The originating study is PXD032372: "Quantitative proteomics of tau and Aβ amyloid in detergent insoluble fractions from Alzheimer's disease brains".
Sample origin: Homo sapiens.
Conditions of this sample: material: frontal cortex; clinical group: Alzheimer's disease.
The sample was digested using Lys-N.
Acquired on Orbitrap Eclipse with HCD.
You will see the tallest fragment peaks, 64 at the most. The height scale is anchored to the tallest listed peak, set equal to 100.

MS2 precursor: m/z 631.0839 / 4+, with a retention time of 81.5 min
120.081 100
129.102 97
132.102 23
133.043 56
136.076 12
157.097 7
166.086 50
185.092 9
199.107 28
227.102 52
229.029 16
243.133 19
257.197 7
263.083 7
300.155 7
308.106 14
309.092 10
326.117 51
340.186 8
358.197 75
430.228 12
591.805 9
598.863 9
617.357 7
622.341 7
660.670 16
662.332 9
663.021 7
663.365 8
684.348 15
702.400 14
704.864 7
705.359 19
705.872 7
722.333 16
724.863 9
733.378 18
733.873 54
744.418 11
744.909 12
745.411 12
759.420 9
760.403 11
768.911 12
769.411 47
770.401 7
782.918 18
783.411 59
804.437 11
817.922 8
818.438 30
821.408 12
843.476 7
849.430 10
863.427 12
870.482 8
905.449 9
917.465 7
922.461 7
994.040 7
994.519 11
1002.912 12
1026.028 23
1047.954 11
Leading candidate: KNLGIGKVSSFEEKM[+15.9949]ISDAIPEL (confidence 90%)
Error: -3.2 ppm | Matched intensity: 25% | Bonds covered: 7 of 22 | Taxon: Homo sapiens | Order not fixed by the main ion series: K1-N2, L3-K14, M15-S17, P21-E22
Fragment matches:
120.081 100 imm(F)
129.102 97 ?
132.102 23 y1
133.043 56 ?
136.076 12 ?
157.097 7 ?
166.086 50 ?
185.092 9 ?
199.107 28 ?
227.102 52 ?
229.029 16 ?
243.133 19 y2-H2O
257.197 7 ?
263.083 7 ?
300.155 7 int DAI
308.106 14 ?
309.092 10 ?
326.117 51 ?
340.186 8 y3-H2O
358.197 75 y3
430.228 12 ?
591.805 9 ?
598.863 9 ?
617.357 7 ?
622.341 7 b17+++
660.670 16 b18+++
662.332 9 ?
663.021 7 ?
663.365 8 ?
684.348 15 b19+++
702.400 14 ?
704.864 7 ?
705.359 19 ?
705.872 7 ?
722.333 16 ?
724.863 9 ?
733.378 18 ?
733.873 54 ?
744.418 11 ?
744.909 12 ?
745.411 12 ?
759.420 9 b14++
760.403 11 y21+++
768.911 12 ?
769.411 47 ?
770.401 7 ?
782.918 18 ?
783.411 59 ?
804.437 11 ?
817.922 8 ?
818.438 30 ?
821.408 12 ?
843.476 7 ?
849.430 10 ?
863.427 12 ?
870.482 8 ?
905.449 9 ?
917.465 7 ?
922.461 7 ?
994.040 7 ?
994.519 11 ?
1002.912 12 ?
1026.028 23 b19++
1047.954 11 ?